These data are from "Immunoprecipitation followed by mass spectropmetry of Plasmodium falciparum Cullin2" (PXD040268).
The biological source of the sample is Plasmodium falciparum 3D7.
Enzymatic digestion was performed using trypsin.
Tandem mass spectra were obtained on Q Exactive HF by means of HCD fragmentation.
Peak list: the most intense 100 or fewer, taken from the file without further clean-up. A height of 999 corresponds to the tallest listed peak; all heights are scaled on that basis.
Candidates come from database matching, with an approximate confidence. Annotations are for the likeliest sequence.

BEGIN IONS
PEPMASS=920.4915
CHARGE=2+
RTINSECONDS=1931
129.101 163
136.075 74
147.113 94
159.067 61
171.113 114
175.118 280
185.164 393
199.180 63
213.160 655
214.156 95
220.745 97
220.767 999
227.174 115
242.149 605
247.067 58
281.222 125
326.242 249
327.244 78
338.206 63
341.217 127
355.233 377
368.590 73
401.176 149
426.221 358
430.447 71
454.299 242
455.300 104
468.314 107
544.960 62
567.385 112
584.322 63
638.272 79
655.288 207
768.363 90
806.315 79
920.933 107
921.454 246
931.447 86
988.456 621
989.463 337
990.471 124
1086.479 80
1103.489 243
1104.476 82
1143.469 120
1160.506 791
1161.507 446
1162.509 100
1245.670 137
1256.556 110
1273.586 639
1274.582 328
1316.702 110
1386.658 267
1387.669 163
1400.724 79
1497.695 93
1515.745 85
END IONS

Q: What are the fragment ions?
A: 175.118 is y1 +R, 426.221 is y3 +NH, 655.288 is y5 +ND, 768.363 is y6 +I, 931.447 is y7 +Y, 988.456 is y8 +G, 1103.489 is y9 +D, 1160.506 is y10 +G, 1273.586 is y11 +L, 1386.658 is y12 +I, 213.160 is b2 +VL, 326.242 is b3 +L, 454.299 is b4 +Q, 567.385 is b5 +I, 638.272 is y5-NH3, 1143.469 is y10-NH3, 1256.556 is y11-NH3, 1497.695 is y13-NH3, 185.164 is a2, 171.113 is LG internal, 199.180 is LL-CO internal, 214.156 is LQ-CO internal, 227.174 is LL internal, 242.149 is LQ internal, 355.233 is LLQ internal, 468.314 is LLQI internal, 136.075 is Y immonium, 327.244 is b3 13C, 455.300 is b4 13C, 989.463 is y8 13C, 990.471 is y8 13C2, 1161.507 is y10 13C, 1162.509 is y10 13C2, 1274.582 is y11 13C, 1387.669 is y12 13C

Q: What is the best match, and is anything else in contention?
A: {"VLLQILGDGYINDNHR": 0.99}

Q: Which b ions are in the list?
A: b2, b3, b4 and b5.

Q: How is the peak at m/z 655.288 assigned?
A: Assignment for m/z 655.288: y5, i.e. the last 5 residues (NDNHR), charge 1+.

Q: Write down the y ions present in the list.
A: y1, y3, y5, y6, y7, y8, y9, y10, y11 and y12.

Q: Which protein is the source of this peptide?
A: Heat shock protein 101 (PF3D7_1116800, Q8IIJ8), residues 722 to 737.